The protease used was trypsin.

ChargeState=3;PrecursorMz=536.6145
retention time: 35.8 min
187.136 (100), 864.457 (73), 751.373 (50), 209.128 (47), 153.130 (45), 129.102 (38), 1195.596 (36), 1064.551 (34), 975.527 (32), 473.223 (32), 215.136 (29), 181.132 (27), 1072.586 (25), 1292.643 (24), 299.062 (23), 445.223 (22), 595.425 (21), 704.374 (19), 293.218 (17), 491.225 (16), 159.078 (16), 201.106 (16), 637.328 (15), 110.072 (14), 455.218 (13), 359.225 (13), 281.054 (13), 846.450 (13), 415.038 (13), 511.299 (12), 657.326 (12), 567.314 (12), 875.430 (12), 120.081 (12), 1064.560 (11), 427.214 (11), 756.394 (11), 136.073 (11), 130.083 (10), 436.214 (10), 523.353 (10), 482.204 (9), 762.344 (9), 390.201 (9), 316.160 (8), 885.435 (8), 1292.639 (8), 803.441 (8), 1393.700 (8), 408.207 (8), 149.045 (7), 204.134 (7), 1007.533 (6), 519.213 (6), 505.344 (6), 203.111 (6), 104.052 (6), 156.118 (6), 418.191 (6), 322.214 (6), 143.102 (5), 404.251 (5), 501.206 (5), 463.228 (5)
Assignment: TITPMGGFVHYGSIK
How sure: 99%
PTMs: none
Formula: C74H114N18O20S
Theoretical neutral mass: 1606.8177 Da
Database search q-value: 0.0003
Observed mass: 1606.822 Da
Residues whose order the peaks leave open: T1-I2, G7-F8, G12-K15
Identified fragments: M immonium 104.05; H immonium 110.07; F immonium 120.08; y1-H2O 129.10; Y immonium 136.07; b2 215.14; y4 404.25; y5 567.31; y6 704.37; y7 803.44; y9 1007.53; y10 1064.55; y11 1195.60; y12 1292.64; y13 1393.70